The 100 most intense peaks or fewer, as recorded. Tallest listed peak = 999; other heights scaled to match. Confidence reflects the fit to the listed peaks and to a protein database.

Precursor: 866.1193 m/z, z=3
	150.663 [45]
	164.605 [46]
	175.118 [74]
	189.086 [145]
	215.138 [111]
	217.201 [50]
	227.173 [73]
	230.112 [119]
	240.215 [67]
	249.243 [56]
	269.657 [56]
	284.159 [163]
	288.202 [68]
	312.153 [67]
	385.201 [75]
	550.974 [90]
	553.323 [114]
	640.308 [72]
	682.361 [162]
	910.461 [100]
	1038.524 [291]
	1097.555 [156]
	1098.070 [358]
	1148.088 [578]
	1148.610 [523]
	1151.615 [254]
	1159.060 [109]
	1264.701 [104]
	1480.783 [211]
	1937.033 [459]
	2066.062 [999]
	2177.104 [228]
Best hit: TSLTQETELLESLLQEVEHQLR
Posterior probability: 99%
Precursor mass error: -1.2 ppm
Intensity explained: 74%
Bond coverage: 14 of 21
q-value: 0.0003
Taxon: Homo sapiens
Stretches of unproven order: T1-S2, T7-L10, E11-S12, E16-V17, H19-Q20
Fragment annotation: 175.118 (y_1+); 288.202 (y_2+); 553.323 (y_4+); 682.361 (y_5+); 910.461 (y_7+); 1038.524 (y_8+); 1151.615 (y_9+); 1264.701 (y_10+); 1480.783 (y_12+); 1937.033 (y_16+); 2066.062 (y_17+); 1097.555 (y_18++); 1148.088 (y_19++); 189.086 (b_2+); 2177.104 (y_18-NH3+); 284.159 (b_3-H2O+); 385.201 (b_4-H2O+); 215.138 (internal LT); 227.173 (internal LL); 230.112 (internal TQ)

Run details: Sample organism: Homo sapiens. The study develops a BioID proximity-labelling design for endogenous p53 in which a T2A-BirA* module is knocked into the TP53 locus and a base editor converts T2A cleavage into a p53-BirA* fusion, giving isogenic control and bait populations. Endogenous-design samples are compared with forced overexpression of p53-BirA* and parental controls by label-free quantification after doxorubicin treatment, in biological triplicate. Conditions of this sample: strain: HCT116; material: cells; treatment: doxorubicin and biotin; dose: doxorubicin 1 µM; biotin 50 µM; time: 24 h; medium: McCoy's 5A with dialyzed FBS; extract: streptavidin enrichment of biotinylated proteins. Protein cleavage by trypsin. Analysis was carried out on Q Exactive. Where isotope peaks gave a fragment's charge, it was converted to its singly charged m/z.